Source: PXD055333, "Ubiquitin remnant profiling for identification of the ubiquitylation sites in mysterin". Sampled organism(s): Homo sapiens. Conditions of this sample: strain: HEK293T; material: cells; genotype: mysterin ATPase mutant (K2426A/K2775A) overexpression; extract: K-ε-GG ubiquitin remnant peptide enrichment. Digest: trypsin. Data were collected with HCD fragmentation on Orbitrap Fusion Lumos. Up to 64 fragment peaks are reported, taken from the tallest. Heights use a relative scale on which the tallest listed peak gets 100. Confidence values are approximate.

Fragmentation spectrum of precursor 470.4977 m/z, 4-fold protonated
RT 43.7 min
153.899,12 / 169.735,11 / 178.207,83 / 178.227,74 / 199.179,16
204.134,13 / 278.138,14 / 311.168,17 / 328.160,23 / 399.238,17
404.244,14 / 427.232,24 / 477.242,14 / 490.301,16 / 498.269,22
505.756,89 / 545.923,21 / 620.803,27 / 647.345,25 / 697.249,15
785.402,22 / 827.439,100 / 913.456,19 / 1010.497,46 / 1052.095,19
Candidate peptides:
#1 AGGAAVVITEPEHTK[+114.0429]ER | 90%
PTMs: a diglycine remnant of ubiquitin on K15 | Molecular formula: C79H131N25O28 | Calculated monoisotopic mass: 1877.9595 Da | Precursor mass error: +1.1 ppm | Share of listed intensity explained: 36% | Bond coverage: 6 of 16 | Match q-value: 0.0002 | Protein match: Protein RCC2 (RCC2, Q9P258) | Position in protein: 78-94 | Order taken from the database: A1-A5, V7-I8, T9-E10, E12-H13, T14-R17
Matched peaks:
328.160: b5
399.238: a6
427.232: b6
505.756: y7^2
620.803: y9^2
647.345: y4
913.456: y6
1010.497: y7